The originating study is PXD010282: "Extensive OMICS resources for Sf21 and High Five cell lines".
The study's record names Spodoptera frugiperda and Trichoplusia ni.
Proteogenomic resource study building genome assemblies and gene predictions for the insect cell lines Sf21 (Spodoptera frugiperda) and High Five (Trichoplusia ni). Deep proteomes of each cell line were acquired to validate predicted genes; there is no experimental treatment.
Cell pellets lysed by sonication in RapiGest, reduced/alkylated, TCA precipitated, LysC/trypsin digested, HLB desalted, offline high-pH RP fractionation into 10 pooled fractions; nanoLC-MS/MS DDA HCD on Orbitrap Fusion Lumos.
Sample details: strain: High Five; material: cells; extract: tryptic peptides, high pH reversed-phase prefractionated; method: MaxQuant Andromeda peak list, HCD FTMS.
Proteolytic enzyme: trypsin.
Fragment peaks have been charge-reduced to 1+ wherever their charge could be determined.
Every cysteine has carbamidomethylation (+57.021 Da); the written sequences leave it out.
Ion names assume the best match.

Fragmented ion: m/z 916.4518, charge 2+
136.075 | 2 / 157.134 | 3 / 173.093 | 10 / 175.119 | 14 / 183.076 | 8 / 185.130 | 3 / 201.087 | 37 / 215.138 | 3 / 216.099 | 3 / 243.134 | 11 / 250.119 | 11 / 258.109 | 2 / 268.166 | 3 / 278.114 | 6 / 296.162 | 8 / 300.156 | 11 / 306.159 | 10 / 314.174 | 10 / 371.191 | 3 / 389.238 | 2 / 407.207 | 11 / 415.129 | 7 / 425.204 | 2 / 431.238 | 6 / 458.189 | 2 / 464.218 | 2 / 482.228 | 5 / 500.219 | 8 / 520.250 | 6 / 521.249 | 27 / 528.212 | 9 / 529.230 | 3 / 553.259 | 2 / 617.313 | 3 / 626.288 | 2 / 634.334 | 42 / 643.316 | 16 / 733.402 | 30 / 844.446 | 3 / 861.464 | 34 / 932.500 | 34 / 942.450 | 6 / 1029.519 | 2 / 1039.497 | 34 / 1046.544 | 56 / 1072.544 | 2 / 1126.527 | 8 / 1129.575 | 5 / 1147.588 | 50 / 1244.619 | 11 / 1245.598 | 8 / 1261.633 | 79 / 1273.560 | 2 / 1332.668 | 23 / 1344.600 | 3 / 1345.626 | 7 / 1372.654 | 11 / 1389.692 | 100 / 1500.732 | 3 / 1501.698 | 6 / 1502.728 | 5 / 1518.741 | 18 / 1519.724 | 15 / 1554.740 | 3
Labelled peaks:
mz,ion
175.119,y(1) +R
306.159,y(2) +M
407.207,y(3) +T
521.249,y(4) +N
634.334,y(5) +L
733.402,y(6) +V
861.464,y(7) +Q
932.500,y(8) +A
1046.544,y(9) +N
1147.588,y(10) +T
1261.633,y(11) +N
1332.668,y(12) +A
1389.692,y(13) +G
1518.741,y(14) +E
201.087,b(2) +EA
314.174,b(3) +L
617.313,y(5)-NH3
1029.519,y(9)-NH3
1129.575,y(10)-H2O
1372.654,y(13)-NH3
1500.732,y(14)-H2O
1501.698,y(14)-NH3
183.076,b(2)-H2O
296.162,b(3)-H2O
425.204,b(4)-H2O
482.228,b(5)-H2O
553.259,b(6)-H2O
173.093,a(2)
157.134,internal AL-CO
185.130,internal AL
215.138,internal LE-CO
216.099,internal NT
243.134,internal LE
258.109,internal EGA
300.156,internal LEG
371.191,internal ALEG
Likeliest peptide: EALEGANTNAQVLNTMR, 99%
Mods: none
Chemical formula: C74H126N24O28S
Monoisotopic mass: 1830.8894 Da
Share of listed intensity explained: 78%
Precursor neutral mass: 1830.889 Da
Order taken from the database: E1-A2